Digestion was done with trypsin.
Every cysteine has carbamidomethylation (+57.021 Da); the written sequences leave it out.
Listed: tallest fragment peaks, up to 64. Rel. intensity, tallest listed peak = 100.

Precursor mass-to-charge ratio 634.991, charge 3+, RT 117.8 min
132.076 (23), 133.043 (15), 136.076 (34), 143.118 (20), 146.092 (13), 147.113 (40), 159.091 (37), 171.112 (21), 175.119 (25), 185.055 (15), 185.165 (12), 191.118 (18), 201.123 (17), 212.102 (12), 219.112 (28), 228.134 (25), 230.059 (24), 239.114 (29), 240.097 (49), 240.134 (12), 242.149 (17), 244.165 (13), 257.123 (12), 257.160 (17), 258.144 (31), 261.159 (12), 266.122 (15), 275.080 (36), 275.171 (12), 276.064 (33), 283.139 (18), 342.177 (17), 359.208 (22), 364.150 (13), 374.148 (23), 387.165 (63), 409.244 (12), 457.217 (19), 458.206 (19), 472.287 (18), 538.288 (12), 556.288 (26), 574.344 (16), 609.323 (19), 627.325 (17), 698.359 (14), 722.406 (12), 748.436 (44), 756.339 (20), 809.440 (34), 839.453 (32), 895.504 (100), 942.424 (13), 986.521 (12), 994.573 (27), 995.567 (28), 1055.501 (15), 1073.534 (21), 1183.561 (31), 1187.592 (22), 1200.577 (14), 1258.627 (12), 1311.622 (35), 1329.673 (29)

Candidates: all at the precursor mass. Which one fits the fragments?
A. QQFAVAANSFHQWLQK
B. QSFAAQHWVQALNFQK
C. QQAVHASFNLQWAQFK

Best fit: A
For the b and y ions, the match counts are 10 for A, 4 for B and 2 for C.

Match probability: 99%
Marked peaks: [(147.113, "y1"), (275.171, "y2"), (574.344, "y4"), (839.453, "y6"), (986.521, "y7"), (1073.534, "y8"), (1187.592, "y9"), (1258.627, "y10"), (1329.673, "y11"), (257.123, "b2"), (257.160, "y2-18"), (258.144, "y2-17"), (239.114, "b2-18"), (240.097, "b2-17"), (387.165, "b3-17"), (457.217, "b4-18"), (458.206, "b4-17"), (556.288, "b5-18"), (627.325, "b6-18"), (698.359, "b7-18"), (1183.561, "b11-18"), (1311.622, "b12-18"), (242.149, "internal AVA"), (159.091, "imm W")]
Probably mixed in: NCVFLYLPSR (2+), giving y1 175.119, b2 275.080, b3 374.148, y4 472.287, y6 748.436, y7 895.504, y8 994.573